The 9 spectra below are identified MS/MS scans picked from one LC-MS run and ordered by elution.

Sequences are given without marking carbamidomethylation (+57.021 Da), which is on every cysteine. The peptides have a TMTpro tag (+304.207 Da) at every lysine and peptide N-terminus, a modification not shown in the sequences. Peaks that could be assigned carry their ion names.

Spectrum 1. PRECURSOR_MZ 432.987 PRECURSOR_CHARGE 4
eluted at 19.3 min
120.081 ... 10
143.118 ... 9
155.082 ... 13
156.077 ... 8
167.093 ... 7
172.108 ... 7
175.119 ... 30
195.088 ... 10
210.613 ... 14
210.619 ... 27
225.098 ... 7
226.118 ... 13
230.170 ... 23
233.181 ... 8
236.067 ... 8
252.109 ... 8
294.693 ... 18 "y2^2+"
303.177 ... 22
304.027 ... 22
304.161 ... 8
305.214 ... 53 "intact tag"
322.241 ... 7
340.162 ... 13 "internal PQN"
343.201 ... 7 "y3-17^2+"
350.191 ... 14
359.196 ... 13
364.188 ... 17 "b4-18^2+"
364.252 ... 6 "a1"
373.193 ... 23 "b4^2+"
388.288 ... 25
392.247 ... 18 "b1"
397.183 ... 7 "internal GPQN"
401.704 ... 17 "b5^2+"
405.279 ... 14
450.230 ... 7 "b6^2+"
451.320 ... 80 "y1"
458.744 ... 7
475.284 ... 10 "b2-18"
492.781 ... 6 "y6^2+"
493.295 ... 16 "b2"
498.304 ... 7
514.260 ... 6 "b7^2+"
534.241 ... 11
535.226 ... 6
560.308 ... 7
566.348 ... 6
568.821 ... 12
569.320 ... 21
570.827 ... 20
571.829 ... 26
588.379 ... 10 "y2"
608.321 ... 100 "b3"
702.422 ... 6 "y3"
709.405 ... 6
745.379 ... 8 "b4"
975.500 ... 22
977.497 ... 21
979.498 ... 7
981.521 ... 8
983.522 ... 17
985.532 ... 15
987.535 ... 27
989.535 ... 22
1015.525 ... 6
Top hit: STDHGPQNHK, 0.99
PTMs: only the fixed ones
Cleavages seen: 9 of 9
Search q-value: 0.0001

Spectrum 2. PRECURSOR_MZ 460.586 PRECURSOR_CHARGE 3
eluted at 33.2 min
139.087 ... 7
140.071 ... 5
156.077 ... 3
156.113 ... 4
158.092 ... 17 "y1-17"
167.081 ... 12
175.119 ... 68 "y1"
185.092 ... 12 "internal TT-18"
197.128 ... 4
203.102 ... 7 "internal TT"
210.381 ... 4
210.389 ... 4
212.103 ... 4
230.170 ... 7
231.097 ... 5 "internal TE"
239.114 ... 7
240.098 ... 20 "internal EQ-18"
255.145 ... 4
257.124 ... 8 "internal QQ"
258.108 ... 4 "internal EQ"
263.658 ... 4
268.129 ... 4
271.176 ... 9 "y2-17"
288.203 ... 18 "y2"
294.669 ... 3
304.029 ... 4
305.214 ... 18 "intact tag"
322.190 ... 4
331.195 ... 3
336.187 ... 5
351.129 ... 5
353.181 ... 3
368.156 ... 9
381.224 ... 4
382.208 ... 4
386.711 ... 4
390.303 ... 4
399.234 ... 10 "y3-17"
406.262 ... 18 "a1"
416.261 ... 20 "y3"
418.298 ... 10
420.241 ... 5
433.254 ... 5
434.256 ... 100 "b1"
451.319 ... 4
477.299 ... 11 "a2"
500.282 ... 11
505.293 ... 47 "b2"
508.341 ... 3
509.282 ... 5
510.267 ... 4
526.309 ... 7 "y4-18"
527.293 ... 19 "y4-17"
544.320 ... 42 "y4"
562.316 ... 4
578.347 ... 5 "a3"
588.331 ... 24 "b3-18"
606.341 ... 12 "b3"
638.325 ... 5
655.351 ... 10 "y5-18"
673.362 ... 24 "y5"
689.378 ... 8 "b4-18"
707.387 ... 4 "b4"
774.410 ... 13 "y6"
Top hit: EATTEQQLR, 0.99
PTMs: only the fixed ones
Cleavages seen: 8 of 8
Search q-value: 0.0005

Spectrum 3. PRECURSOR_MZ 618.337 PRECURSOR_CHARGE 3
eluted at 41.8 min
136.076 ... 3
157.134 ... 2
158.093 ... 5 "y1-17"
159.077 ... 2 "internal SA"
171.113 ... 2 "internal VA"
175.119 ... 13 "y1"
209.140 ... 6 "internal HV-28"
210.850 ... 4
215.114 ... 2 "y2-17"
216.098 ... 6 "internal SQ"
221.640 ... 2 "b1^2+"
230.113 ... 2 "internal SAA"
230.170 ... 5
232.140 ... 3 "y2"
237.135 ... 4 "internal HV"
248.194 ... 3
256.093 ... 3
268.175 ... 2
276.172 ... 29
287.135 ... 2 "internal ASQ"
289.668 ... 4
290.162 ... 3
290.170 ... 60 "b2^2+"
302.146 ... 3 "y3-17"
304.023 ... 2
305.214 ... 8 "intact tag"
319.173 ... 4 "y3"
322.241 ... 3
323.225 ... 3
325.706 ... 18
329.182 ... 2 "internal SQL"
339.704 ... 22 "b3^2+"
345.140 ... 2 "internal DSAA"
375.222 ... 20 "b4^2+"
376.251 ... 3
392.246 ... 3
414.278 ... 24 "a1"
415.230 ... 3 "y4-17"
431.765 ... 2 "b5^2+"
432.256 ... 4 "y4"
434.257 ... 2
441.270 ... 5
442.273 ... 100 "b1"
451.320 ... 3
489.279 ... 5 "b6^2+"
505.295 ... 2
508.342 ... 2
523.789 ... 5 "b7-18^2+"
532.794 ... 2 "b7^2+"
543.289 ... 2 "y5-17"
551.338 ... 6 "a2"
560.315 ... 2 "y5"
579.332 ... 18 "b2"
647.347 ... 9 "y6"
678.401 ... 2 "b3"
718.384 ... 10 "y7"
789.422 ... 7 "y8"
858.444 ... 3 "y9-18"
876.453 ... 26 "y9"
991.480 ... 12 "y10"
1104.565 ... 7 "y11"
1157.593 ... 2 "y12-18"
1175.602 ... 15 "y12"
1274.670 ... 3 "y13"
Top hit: HHVALDSAASQLSGR, 0.99
PTMs: only the fixed ones
Cleavages seen: 14 of 14
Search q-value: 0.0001

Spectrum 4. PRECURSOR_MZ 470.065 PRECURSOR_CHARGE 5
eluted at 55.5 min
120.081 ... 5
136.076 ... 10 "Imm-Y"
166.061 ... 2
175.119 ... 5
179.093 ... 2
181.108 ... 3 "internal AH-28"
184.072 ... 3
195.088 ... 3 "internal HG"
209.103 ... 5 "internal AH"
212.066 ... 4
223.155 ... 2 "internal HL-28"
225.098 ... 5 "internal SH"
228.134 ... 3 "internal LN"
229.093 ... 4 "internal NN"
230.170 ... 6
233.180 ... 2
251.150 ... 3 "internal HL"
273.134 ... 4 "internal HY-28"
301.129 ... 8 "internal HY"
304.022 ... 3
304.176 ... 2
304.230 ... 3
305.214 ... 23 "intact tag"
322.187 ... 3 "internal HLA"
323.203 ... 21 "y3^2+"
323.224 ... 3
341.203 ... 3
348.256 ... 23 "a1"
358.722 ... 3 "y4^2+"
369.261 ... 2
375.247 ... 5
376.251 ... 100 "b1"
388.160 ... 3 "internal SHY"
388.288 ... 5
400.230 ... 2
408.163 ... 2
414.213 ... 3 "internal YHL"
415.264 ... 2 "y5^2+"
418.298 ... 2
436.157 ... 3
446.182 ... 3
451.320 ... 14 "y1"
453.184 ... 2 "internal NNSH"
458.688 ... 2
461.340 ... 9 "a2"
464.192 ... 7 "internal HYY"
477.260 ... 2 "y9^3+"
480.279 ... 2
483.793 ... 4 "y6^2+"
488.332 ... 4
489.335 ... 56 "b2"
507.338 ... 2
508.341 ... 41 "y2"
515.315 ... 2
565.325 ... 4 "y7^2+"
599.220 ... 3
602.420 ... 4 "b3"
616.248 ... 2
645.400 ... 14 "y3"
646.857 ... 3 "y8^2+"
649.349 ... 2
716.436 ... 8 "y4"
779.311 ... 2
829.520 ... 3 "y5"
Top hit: ALLNNSHYYHLAHGK, 0.99
PTMs: only the fixed ones
Cleavages seen: 12 of 14
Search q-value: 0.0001

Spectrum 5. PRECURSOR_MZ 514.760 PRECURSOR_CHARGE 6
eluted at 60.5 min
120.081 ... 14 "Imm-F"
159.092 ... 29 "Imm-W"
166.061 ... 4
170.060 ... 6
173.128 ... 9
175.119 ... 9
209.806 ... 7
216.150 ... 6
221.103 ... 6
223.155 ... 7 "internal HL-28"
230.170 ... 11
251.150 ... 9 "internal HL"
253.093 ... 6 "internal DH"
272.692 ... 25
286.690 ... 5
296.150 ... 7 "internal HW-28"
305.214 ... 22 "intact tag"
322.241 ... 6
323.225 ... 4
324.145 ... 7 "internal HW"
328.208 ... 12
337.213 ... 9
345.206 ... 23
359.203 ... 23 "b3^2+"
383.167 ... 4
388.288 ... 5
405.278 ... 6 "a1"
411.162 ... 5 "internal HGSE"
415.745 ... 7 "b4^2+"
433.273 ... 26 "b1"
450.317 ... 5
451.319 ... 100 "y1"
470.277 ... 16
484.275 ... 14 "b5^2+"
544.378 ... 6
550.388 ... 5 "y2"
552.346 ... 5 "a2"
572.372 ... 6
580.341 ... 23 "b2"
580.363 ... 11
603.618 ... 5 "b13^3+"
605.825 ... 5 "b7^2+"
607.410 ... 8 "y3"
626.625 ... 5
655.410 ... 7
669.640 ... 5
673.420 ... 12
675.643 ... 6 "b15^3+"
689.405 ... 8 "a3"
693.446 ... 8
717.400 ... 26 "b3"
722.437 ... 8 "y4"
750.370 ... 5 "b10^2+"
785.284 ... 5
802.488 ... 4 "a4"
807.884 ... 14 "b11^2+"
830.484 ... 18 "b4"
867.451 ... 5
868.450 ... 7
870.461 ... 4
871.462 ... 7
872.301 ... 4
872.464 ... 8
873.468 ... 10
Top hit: QFHLHWGSSDDHGSEHTVDGVK, 0.99
PTMs: only the fixed ones
Cleavages seen: 14 of 21
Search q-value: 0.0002

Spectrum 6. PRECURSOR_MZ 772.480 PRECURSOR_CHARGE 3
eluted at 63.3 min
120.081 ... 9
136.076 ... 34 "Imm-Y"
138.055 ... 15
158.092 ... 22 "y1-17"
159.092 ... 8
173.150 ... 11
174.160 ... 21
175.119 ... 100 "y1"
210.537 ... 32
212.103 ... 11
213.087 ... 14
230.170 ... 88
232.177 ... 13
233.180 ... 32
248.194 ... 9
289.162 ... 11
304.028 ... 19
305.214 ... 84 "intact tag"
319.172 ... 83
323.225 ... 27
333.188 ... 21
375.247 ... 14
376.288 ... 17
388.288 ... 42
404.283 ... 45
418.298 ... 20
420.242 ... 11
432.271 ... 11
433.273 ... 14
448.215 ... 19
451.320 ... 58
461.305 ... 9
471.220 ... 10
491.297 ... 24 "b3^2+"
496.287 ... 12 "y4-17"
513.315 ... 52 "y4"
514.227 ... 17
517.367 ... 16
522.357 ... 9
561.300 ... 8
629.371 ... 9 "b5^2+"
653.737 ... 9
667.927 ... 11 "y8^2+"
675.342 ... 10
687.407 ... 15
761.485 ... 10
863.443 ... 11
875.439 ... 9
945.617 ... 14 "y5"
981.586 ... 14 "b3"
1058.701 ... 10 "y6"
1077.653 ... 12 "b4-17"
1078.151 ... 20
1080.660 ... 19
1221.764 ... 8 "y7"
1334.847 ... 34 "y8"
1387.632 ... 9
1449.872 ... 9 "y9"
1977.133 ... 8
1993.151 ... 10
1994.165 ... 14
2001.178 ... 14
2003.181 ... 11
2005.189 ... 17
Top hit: KEDLYLKPIQR, 0.99
PTMs: only the fixed ones
Cleavages seen: 7 of 10
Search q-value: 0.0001

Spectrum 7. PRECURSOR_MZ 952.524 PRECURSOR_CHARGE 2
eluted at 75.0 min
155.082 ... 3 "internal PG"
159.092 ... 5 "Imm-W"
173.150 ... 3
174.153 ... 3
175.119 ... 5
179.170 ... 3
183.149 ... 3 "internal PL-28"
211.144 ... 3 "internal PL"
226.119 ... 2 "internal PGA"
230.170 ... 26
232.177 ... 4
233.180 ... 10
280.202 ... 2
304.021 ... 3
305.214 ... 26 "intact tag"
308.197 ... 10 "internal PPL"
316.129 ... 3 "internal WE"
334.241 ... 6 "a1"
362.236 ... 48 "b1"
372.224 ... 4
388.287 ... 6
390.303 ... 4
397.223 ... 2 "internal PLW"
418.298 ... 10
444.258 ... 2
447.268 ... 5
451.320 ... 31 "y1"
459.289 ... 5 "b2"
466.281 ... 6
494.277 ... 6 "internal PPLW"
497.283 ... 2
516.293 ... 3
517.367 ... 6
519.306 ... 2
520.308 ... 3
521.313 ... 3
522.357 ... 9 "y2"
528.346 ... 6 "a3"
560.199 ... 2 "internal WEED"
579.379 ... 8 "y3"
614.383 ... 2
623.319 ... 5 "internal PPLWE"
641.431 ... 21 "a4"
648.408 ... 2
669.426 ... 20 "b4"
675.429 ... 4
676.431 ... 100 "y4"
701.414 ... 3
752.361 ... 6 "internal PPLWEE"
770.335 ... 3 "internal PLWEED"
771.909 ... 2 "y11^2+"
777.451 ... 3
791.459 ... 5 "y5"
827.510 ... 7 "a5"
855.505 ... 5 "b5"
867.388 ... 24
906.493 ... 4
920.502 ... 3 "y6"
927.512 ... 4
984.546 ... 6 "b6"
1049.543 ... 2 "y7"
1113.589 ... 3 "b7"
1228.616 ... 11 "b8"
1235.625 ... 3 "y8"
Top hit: GPPLWEEDPGAK, 0.99
PTMs: only the fixed ones
Cleavages seen: 10 of 11
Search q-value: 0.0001

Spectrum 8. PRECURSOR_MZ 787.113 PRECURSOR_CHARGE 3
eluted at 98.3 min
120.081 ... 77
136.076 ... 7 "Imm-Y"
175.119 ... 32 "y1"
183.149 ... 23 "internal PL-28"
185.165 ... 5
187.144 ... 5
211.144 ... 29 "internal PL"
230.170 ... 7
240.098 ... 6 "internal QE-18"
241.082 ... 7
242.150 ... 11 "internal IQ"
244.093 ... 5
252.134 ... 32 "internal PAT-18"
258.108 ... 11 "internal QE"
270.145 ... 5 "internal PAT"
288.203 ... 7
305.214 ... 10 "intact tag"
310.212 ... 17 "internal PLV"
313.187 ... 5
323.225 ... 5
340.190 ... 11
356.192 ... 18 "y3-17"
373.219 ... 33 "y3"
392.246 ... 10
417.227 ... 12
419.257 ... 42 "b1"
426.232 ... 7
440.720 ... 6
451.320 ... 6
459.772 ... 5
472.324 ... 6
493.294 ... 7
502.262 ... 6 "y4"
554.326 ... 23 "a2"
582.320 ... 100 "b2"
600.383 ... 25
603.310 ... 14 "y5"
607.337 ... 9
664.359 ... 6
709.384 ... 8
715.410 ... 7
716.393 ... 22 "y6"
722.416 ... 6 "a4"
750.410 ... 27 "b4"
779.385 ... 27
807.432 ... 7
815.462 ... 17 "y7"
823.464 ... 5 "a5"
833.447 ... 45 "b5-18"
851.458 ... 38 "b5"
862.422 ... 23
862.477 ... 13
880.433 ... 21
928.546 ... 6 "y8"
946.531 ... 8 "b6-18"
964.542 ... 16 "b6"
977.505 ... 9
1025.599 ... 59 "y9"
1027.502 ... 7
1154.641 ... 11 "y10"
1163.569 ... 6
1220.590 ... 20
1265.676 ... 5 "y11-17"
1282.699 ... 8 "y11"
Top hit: NYPATIIQEPLVLTEPTR, 0.99
PTMs: only the fixed ones
Cleavages seen: 15 of 17
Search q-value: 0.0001

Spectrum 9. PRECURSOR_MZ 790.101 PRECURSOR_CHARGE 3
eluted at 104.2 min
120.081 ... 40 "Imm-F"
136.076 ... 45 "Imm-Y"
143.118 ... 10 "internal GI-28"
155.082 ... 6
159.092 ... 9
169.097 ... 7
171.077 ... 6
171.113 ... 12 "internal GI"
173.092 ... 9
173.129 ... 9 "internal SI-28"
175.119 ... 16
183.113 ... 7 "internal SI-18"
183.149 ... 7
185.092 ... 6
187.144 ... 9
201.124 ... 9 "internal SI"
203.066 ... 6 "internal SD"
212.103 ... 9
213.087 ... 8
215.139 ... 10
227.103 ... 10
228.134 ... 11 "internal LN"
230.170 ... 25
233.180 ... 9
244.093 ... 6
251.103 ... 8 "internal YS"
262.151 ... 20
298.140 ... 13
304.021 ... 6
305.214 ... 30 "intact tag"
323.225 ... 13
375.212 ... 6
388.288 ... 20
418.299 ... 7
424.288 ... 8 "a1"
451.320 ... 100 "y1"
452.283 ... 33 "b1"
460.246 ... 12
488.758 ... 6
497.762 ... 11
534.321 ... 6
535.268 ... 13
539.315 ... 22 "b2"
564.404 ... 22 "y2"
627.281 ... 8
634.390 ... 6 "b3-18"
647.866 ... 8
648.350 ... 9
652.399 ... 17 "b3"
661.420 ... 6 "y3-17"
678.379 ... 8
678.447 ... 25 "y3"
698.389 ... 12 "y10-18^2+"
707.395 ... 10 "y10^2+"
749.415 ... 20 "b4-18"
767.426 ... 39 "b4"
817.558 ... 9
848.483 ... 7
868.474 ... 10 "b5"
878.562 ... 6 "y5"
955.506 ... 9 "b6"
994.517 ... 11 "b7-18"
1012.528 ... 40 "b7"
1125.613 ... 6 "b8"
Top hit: FSIDTSGISDYSLNIK, 0.99
PTMs: only the fixed ones
Cleavages seen: 12 of 15
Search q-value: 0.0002

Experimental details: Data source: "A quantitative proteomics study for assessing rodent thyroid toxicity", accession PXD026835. The sample comes from Rattus norvegicus. Sample details: strain: Wistar (RjHan:WI), male; material: liver; fraction: 2. Digestion: trypsin. The instrument was Q Exactive HF, and the fragmentation method was HCD.